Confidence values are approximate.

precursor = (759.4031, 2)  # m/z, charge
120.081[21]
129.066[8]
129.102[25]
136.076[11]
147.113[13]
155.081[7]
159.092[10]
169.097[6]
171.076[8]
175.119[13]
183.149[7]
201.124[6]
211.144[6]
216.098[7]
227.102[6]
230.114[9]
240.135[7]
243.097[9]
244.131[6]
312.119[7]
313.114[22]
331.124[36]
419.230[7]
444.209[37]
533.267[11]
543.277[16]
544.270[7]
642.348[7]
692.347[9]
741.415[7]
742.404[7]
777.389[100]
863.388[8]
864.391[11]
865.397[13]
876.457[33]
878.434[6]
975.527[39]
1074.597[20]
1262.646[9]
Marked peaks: y1 147.113 | y4 419.230 | y5 533.267 | y7 777.389 | y8 876.457 | y9 975.527 | y10 1074.597 | b3 331.124 | b4 444.209 | b5 543.277 | b6 642.348 | b7 741.415 | y1-H2O 129.102 | b3-H2O 313.114 | SQ internal 216.098 | imm F 120.081
Best candidate: DSQLVVVPFNQGSK
Probability correct: 99%
PTMs: none; Molecular formula: C67H108N18O22; Calculated monoisotopic mass: 1516.7886 Da; Share of listed intensity explained: 67%; Cleavages seen: 8 of 13

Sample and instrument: Derived from Sporothrix sp. Protease: trypsin. Fragmentation: HCD; instrument: Orbitrap Exploris 480.